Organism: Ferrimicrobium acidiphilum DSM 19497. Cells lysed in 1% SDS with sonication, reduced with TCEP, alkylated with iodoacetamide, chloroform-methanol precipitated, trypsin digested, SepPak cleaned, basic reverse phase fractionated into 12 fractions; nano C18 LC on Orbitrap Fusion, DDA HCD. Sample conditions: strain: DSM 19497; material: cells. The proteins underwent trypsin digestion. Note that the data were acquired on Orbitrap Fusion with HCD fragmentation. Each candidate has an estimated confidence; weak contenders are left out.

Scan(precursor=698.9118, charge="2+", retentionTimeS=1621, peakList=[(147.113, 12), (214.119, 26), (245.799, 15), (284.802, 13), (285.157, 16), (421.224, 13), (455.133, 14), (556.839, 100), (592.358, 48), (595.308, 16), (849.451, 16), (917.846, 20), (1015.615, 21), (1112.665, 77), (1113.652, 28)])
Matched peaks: 147.11 -> y1, 1015.62 -> y10, 1112.67 -> y11, 556.84 -> y11(2+), 592.36 -> y12(2+), 214.12 -> b2, 285.16 -> b3
Proposed sequence: VNAPASAKPITSLK [strong]
Modified residues: none; Calculated monoisotopic mass: 1395.8086 Da; Bonds covered: 4 of 13; Cleavage: one end was not made by the enzyme; Residues the ladder does not order: V1-N2, A5-L13